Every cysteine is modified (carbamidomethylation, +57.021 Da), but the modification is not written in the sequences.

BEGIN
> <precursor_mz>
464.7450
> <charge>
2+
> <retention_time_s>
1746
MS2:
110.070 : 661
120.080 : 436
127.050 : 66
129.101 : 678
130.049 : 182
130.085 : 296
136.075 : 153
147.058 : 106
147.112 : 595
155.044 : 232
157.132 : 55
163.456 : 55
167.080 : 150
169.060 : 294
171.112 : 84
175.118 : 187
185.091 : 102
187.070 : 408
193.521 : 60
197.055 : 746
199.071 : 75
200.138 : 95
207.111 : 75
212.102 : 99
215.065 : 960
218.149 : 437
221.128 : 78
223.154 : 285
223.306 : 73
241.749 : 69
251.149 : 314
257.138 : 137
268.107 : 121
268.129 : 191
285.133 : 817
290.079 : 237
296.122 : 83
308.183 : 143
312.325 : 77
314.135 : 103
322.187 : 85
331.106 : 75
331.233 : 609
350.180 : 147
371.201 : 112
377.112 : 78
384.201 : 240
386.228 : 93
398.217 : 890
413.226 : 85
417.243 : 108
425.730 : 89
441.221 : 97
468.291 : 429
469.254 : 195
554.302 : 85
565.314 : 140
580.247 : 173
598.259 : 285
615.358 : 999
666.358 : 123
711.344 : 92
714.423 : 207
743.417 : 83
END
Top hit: [Acetyl]-DGVFHIAK
ID confidence: fair
Observed mass: 927.475 Da
Identified fragments: 110.070 (imm. H); 120.080 (imm. F); 129.101 (y1-18); 130.049 (a1); 130.085 (y1-17); 147.112 (y1); 187.070 (a2); 197.055 (b2-18); 200.138 (y2-18); 215.065 (b2); 218.149 (y2); 223.154 (HI-28 internal); 251.149 (HI internal); 257.138 (FH-28 internal); 285.133 (FH internal); 296.122 (b3-18); 308.183 (y5^2); 314.135 (b3); 322.187 (HIA internal); 331.233 (y3); 384.201 (VFH internal); 386.228 (y7^2); 398.217 (FHI internal); 441.221 (GVFH internal); 468.291 (y4); 469.254 (FHIA internal); 580.247 (b5-18); 598.259 (b5); 615.358 (y5); 711.344 (b6); 714.423 (y6)

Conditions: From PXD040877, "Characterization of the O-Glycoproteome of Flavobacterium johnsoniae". Origin (species): Flavobacterium johnsoniae UW101. Conditions of this sample: strain: UW101; material: soluble fraction; extract: SDS-PAGE gel bands, trypsin digest. Proteins were subjected to digestion with trypsin. Mass spectrometer: Orbitrap Fusion Lumos.